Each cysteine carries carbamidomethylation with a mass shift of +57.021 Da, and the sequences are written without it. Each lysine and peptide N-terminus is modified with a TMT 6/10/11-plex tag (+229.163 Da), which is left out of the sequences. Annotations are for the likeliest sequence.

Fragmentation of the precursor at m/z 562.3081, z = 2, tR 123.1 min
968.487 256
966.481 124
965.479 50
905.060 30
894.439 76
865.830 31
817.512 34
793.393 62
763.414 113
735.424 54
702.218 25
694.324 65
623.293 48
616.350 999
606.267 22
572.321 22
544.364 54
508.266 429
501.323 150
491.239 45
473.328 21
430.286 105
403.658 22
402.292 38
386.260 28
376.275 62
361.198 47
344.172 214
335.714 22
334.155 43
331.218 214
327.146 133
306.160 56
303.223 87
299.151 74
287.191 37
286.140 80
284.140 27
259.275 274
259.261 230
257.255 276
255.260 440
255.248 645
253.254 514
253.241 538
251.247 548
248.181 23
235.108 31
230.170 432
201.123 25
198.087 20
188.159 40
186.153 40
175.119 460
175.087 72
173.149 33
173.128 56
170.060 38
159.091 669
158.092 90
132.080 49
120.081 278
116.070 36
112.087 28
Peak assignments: 175.119 (y1 +R), 361.198 (y2 +W), 508.266 (y3 +F), 623.293 (y4 +D), 694.324 (y5 +A), 793.393 (y6 +V), 331.218 (b1 +T), 430.286 (b2 +V), 501.323 (b3 +A), 616.350 (b4 +D), 763.414 (b5 +F), 158.092 (y1-NH3), 344.172 (y2-NH3), 491.239 (y3-NH3), 606.267 (y4-NH3), 303.223 (a1), 402.292 (a2), 473.328 (a3), 735.424 (a5), 286.140 (internal VAD), 306.160 (internal FW-CO), 334.155 (internal FW), 112.087 (imm(R-NH3)), 120.081 (imm(F)), 159.091 (imm(W)), 230.170 (tag ion)
First choice: TVADFWR
Probability correct: 99%
Mods: only the fixed ones
Calculated monoisotopic mass: 1122.6025 Da
Precursor mass error: -0.7 ppm
Bond coverage: 6 of 6
Source protein: protein-tyrosine-phosphatase (MGAL_10B063525, A0A8B6HSU3)
Residues: 856-862
Protein's organism: Mytilus galloprovincialis

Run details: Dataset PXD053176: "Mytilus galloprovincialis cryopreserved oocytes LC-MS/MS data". Sampled organism(s): Mytilus galloprovincialis. Proteins were proteolysed with trypsin. The mass spectrometer used for acquisition was LTQ Orbitrap Elite.